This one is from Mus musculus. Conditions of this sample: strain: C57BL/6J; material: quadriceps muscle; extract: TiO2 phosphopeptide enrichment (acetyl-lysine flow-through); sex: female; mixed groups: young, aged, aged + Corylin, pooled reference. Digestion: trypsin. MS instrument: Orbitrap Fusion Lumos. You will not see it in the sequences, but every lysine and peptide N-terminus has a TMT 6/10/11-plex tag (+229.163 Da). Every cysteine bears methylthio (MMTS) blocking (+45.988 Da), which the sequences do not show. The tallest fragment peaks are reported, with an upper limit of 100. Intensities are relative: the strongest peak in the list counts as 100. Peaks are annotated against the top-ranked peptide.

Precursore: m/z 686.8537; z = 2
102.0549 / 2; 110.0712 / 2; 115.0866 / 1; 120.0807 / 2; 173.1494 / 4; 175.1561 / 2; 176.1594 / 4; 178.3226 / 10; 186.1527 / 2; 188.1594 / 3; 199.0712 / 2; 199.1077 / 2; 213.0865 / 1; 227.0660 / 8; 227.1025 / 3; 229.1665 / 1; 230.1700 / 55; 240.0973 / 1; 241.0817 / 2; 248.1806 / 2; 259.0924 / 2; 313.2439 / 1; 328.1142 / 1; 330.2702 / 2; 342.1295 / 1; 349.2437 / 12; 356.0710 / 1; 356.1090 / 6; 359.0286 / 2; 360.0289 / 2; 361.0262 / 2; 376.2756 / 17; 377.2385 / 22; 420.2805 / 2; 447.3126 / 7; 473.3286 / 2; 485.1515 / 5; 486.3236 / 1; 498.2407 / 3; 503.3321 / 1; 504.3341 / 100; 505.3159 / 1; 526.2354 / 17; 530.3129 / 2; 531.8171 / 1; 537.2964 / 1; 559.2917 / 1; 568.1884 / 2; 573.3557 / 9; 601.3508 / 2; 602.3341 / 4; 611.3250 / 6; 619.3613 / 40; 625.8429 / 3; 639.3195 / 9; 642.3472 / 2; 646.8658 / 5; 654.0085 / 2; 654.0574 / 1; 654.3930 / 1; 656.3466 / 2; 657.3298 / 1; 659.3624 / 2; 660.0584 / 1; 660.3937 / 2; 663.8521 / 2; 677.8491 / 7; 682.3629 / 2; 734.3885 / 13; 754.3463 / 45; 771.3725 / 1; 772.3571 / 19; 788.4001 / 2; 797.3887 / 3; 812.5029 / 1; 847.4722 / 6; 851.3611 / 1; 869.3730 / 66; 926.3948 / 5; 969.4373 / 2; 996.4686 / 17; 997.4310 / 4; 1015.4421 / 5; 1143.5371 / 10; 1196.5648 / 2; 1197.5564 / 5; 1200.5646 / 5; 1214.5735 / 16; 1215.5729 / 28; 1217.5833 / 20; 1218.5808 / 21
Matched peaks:
ion	m/z
y3	504.3341
b5	869.3730
cleaved tag	230.1700
b4	754.3463
y4	619.3613
b1	377.2385
y1	376.2756
b2	526.2354
y7	996.4686
y5	734.3885
a1	349.2437
b3	639.3195
y2	447.3126
parent-H2O++	677.8491
y6	847.4722
a3	611.3250
b6	926.3948
b7	997.4310
y4-NH3	602.3341
a2	498.2407
a7	969.4373
y4-H2O	601.3508
imm(F)	120.0807
y3-H2O	486.3236
b5-H2O	851.3611
ID: FCLDN[+0.9840]GAK (99%)
Calculated mass: 1371.6932 Da
Mass error: -0.3 ppm
Share of listed intensity explained: 64%
Cleavages seen: 7 of 7
From protein: Phosphoglycerate kinase 1 (Pgk1, P09411)
Residues: 49-56
Neutral mass: 1371.693 Da
Order not fixed by the main ion series: none